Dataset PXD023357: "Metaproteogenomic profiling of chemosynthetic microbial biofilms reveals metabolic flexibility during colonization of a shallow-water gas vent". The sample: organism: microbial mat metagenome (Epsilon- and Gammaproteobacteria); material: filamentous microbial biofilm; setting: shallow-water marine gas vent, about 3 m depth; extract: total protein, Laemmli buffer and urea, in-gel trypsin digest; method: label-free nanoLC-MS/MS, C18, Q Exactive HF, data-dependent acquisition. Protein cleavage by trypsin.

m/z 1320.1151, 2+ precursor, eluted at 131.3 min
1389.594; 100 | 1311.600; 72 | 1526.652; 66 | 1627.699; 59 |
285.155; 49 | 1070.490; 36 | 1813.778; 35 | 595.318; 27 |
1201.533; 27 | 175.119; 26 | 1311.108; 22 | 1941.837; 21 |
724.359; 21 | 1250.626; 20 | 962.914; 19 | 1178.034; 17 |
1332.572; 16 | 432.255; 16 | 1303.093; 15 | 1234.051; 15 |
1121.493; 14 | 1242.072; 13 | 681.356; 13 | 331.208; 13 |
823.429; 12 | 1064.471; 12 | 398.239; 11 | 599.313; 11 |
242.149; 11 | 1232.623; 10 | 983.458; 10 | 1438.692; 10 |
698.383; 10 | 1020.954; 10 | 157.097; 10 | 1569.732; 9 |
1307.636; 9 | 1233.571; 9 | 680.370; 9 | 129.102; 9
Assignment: GVQLNSVQWTHGMMSC(+57.02)VEYTGVR (99%)
PTMs: carbamidomethylation on C16 | Formula: C112H175N33O35S3
Ions assigned:
129.102,a2
157.097,b2
175.119,y1
242.149,internal QL
285.155,b3
331.208,y3
398.239,b4
432.255,y4
595.318,y5
599.313,b6
680.370,b7-H2O
681.356,b7-NH3
698.383,b7
724.359,y6
823.429,y7
962.914,y16-NH3²⁺
983.458,y8
1020.954,y17²⁺
1064.471,y18²⁺
1070.490,y9
1121.493,y19²⁺
1178.034,y20²⁺
1201.533,y10
1232.623,b11-H2O
1242.072,y21²⁺
1250.626,b11
1307.636,b12
1311.108,parent-H2O²⁺
1311.600,parent-NH3²⁺
1332.572,y11
1389.594,y12
1438.692,b13
1526.652,y13
1569.732,b14
1627.699,y14
1813.778,y15
1941.837,y16